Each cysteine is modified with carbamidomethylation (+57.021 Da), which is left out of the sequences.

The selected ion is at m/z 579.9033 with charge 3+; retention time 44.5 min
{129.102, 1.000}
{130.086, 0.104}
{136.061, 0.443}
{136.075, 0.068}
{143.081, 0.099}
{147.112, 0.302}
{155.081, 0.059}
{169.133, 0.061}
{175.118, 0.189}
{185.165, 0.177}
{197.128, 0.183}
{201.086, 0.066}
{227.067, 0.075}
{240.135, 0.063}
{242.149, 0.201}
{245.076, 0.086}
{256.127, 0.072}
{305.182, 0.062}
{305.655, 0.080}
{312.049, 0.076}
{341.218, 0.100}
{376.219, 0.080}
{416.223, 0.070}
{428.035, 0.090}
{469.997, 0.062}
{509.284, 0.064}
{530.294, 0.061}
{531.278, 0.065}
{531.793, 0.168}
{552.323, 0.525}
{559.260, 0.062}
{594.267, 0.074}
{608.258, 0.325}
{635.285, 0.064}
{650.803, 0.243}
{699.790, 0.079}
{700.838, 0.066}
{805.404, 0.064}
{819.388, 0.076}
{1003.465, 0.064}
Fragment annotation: 147.112 [y(1)], 305.182 [y(3)], 376.219 [y(4)], 805.404 [y(8)], 143.081 [b(2)], 242.149 [b(3)], 129.102 [y(1)-H2O], 130.086 [y(1)-NH3], 1003.465 [y(10)-H3PO4], 699.790 [y(13)-H3PO4 2+]
Top candidate: AAVLS[+79.9663]DS[+79.9663]EDGEKASAK 0.90
Mods: phosphorylation on S5 and phosphorylation on S7
Molecular formula: C64H110N18O34P2
Precursor mass error: -1.5 ppm
Share of listed intensity explained: 35%
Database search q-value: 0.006
Protein: Protein IWS1 homolog (IWS1, G7NB48)
Residues: 394-409
Organism: Macaca mulatta
Measured neutral mass: 1736.688 Da
Order not shown by the fragments: L4-E8, D9-K12, S14-A15

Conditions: Species listed for the study: Macaca mulatta and Rattus norvegicus. Experimental condition: material: dorsolateral prefrontal cortex; time: 15.5 years of age; age group: young; extract: heat-stable fraction, TiO2 phosphopeptide enrichment. The proteins were cleaved with trypsin. The measurements were made on Q Exactive.